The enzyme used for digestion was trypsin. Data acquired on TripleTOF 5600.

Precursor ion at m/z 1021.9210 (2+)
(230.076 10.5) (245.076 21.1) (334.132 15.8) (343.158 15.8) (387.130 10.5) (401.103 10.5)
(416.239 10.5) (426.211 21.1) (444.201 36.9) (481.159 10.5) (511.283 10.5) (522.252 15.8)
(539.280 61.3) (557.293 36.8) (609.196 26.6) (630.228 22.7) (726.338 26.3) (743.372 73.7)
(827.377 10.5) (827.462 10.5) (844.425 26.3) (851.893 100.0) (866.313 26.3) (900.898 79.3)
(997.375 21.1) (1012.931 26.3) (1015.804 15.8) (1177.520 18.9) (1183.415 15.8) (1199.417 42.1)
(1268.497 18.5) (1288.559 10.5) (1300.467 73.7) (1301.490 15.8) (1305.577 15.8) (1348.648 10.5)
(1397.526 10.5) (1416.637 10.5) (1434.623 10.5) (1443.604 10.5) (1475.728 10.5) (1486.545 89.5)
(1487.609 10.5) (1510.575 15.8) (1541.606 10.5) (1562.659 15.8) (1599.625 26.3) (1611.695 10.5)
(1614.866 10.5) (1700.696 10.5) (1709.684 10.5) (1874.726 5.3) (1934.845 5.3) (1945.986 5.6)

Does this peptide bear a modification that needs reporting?
Yes, the peptide has oxidation on M14.

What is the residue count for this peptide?
It has 17 residues.

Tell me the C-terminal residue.
A = alanine.

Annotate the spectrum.
* 334.132 = y3
* 481.159 = y4
* 866.313 = y7
* 997.375 = y8
* 1199.417 = y10
* 1300.467 = y11
* 1486.545 = y12
* 1599.625 = y13
* 1700.696 = y14
* 230.076 = b2
* 343.158 = b3
* 444.201 = b4
* 557.293 = b5
* 743.372 = b6
* 844.425 = b7
* 1177.520 = b10
* 1305.577 = b11
* 1434.623 = b12
* 1562.659 = b13
* 1709.684 = b14
* 539.280 = b5-H2O
* 726.338 = b6-NH3
* 827.377 = b7-NH3
* 1288.559 = b11-NH3
* 1416.637 = b12-H2O
* 1012.931 = prec-H2O^2
* 245.076 = internal-DE
* 1301.490 = y11 13C

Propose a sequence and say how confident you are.
DNLTLWTSDMQEQM(+15.99)DEA
Estimated probability: 0.99
Other contenders: n/a

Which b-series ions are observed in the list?
b2, b3, b4, b5, b6, b7, b10, b11, b12, b13 and b14.

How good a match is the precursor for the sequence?
Against the calculated m/z of 1021.9195, the error is +1.4 ppm.